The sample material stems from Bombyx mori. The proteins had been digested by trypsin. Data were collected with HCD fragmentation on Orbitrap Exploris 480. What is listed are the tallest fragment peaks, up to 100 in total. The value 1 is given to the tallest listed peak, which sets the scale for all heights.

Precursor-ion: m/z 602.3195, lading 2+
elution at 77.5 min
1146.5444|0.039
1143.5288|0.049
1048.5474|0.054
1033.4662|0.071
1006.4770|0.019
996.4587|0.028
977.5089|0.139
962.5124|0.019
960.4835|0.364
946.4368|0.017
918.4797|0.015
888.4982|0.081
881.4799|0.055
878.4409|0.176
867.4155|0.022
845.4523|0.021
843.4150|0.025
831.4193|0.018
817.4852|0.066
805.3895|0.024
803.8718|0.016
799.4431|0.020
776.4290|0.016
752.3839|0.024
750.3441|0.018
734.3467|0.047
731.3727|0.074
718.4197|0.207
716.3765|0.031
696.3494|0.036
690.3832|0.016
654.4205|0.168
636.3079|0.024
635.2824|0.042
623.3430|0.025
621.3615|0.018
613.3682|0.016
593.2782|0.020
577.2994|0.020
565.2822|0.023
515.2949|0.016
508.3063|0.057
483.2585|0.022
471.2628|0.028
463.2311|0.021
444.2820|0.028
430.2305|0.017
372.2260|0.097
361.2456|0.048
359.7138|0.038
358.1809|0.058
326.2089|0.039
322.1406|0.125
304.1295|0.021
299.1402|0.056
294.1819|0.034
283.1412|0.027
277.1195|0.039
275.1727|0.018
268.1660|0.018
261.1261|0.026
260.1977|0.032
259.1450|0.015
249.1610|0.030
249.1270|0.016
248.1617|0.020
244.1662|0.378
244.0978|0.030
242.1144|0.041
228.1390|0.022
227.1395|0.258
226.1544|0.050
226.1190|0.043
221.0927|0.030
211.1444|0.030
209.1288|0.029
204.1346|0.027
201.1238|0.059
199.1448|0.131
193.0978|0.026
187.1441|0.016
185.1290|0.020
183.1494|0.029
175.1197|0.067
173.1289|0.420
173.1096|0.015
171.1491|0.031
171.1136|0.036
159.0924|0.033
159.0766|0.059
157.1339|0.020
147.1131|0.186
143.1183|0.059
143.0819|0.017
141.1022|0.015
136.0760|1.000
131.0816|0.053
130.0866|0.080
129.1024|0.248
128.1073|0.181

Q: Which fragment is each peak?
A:
  128.1073 a1
  129.1024 y1-H2O
  130.0866 y1-NH3
  147.1131 y1
  199.1448 a2
  209.1288 b2-H2O
  226.1544 y2-H2O
  227.1395 b2
  244.1662 y2
  326.2089 b3
  515.2949 y4
  731.3727 y6
  845.4523 b7
  878.4409 y7
  960.4835 b8
  977.5089 y8
  1048.5474 y9

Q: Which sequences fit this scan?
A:
1. [Acetyl]-IAVFSERDPK (0.85)